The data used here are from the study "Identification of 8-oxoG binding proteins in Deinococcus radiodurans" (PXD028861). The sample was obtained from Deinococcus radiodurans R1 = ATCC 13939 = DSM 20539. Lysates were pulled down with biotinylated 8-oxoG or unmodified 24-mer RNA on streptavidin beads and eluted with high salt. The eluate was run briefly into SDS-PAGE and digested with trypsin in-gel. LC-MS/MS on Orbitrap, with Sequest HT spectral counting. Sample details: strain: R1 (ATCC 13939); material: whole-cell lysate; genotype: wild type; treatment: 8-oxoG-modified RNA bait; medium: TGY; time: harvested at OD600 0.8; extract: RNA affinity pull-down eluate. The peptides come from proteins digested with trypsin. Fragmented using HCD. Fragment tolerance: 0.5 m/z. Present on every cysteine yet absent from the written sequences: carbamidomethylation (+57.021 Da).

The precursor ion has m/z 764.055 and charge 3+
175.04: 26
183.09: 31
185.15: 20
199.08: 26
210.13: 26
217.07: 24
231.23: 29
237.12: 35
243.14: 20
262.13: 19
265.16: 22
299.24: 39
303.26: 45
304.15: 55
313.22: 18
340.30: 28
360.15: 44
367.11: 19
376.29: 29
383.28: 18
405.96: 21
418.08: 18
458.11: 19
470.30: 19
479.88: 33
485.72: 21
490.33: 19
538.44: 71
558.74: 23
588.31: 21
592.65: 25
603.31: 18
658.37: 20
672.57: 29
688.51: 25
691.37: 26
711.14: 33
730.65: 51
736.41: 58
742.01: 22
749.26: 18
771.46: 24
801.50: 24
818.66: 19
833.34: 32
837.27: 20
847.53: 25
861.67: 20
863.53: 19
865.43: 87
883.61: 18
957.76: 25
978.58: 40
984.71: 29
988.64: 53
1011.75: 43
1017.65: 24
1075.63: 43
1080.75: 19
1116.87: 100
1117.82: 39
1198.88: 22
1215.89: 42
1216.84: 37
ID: LGQLLPHEEVVPLEGNM(+15.99)DQR - 99%
Chemical formula: C98H160N28O33S
Intensity explained: 29%
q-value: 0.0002
Organism: Deinococcus radiodurans
Precursor neutral mass: 2289.143 Da
Order not shown by the fragments: L1-Q3, P6-E9, M17-D18, Q19-R20
Fragment assignments:
175.04: 26 [?]
183.09: 31 [?]
185.15: 20 [?]
199.08: 26 [?]
210.13: 26 [?]
217.07: 24 [?]
231.23: 29 [?]
237.12: 35 [?]
243.14: 20 [?]
262.13: 19 [?]
265.16: 22 [?]
299.24: 39 [b3]
303.26: 45 [y2]
304.15: 55 [?]
313.22: 18 [?]
340.30: 28 [y5^2]
360.15: 44 [?]
367.11: 19 [?]
376.29: 29 [?]
383.28: 18 [?]
405.96: 21 [?]
418.08: 18 [?]
458.11: 19 [?]
470.30: 19 [?]
479.88: 33 [?]
485.72: 21 [?]
490.33: 19 [?]
538.44: 71 [y9^2]
558.74: 23 [?]
588.31: 21 [?]
592.65: 25 [?]
603.31: 18 [?]
658.37: 20 [?]
672.57: 29 [?]
688.51: 25 [?]
691.37: 26 [?]
711.14: 33 [?]
730.65: 51 [?]
736.41: 58 [y6]
742.01: 22 [?]
749.26: 18 [?]
771.46: 24 [?]
801.50: 24 [?]
818.66: 19 [?]
833.34: 32 [?]
837.27: 20 [?]
847.53: 25 [y7-18]
861.67: 20 [?]
863.53: 19 [b16^2]
865.43: 87 [y7]
883.61: 18 [y15^2]
957.76: 25 [?]
978.58: 40 [y8]
984.71: 29 [?]
988.64: 53 [?]
1011.75: 43 [?]
1017.65: 24 [b9]
1075.63: 43 [y9]
1080.75: 19 [?]
1116.87: 100 [?]
1117.82: 39 [?]
1198.88: 22 [?]
1215.89: 42 [b11]
1216.84: 37 [b11 iso1]